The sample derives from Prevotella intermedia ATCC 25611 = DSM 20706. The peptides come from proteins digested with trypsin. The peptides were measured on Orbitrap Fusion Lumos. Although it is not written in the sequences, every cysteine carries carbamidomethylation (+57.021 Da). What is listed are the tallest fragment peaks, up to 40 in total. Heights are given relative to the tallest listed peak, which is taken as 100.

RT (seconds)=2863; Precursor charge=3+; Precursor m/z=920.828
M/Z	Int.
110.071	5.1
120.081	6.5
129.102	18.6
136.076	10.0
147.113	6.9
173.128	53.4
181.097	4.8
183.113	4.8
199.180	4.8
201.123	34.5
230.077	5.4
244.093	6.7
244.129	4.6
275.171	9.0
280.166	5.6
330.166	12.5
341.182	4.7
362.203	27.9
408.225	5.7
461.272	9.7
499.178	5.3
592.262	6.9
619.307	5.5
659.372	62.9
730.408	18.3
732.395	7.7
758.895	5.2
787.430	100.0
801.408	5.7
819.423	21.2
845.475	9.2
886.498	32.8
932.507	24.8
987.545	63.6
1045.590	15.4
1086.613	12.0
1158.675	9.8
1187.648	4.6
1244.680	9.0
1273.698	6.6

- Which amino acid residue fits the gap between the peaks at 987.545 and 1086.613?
  Gap of 99.068 observed, consistent with residue mass 99.068 for valine (V).

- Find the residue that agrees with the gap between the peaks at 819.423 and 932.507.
  Gap: 113.084 | Match: leucine or isoleucine (L/I) | Residue mass: 113.084

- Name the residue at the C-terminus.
  The residue is lysine (K).

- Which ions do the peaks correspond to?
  [(147.113, "y1 +K"), (275.171, "y3 +GA"), (362.203, "y4 +S"), (461.272, "y5 +V"), (659.372, "y7 +PT"), (730.408, "y8 +A"), (787.430, "y9 +G"), (886.498, "y10 +V"), (987.545, "y11 +T"), (1086.613, "y12 +V"), (1244.680, "y14 +GT"), (201.123, "b2 +TV"), (330.166, "b3 +E"), (592.262, "b5 +FD"), (819.423, "b7 +KV"), (932.507, "b8 +L"), (1045.590, "b9 +L"), (1158.675, "b10 +L"), (1273.698, "b11 +D"), (758.895, "b13++ +NE"), (129.102, "y1-H2O"), (183.113, "b2-H2O"), (801.408, "b7-H2O"), (173.128, "a2"), (230.077, "int. DN"), (244.093, "int. NE"), (244.129, "int. DK"), (120.081, "immonium F")]

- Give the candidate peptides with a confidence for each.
  TVEFDKVLLLDNEGTVTVGAPTVSGAK
Estimated confidence: 99%

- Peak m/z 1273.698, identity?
  The ion observed at m/z 1273.698 is b11. It represents the first 11 residues (TVEFDKVLLLD), charge 1+.